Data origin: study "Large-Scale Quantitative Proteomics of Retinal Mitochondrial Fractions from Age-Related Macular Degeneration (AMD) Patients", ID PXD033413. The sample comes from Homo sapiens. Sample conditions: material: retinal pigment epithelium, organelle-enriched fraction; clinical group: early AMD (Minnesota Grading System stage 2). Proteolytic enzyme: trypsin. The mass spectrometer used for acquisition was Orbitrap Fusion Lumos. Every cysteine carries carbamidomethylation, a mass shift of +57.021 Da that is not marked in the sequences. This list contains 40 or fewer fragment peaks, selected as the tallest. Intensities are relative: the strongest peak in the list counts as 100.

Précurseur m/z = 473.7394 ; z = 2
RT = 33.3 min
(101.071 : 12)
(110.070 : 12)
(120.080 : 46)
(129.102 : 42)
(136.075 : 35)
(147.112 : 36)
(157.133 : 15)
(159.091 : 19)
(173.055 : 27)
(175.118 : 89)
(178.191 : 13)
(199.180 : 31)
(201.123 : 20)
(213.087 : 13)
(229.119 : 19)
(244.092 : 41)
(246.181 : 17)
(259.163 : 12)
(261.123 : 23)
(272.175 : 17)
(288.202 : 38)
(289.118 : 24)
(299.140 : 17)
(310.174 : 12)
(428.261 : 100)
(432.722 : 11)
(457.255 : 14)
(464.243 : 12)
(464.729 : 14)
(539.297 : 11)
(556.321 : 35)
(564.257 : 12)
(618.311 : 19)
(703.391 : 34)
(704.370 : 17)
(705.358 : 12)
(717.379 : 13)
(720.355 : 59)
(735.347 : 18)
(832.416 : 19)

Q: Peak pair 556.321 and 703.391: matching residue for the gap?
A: They sit 147.070 apart, and that matches phenylalanine (F) (residue mass 147.068).

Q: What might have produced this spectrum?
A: DGAFQPVGR
Probability: 0.99

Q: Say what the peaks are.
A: Q immonium (101.07), F immonium (120.08), b2 (173.06), y1 (175.12), b3 (244.09), y4 (428.26), precursor-H2O²⁺ (464.73), y5-NH3 (539.30), y5 (556.32), y6 (703.39)

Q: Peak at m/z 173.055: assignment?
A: The ion at m/z 173.055 is b2, corresponding to the first 2 residues (DG), charge 1+.

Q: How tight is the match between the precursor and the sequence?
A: Theory gives m/z 473.7407; the error is then -2.7 ppm.

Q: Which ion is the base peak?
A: The peak at m/z 428.261 is assigned to y4, which represents the last 4 residues (PVGR), charge 1+.

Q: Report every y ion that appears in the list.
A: y1, y4, y5 and y6.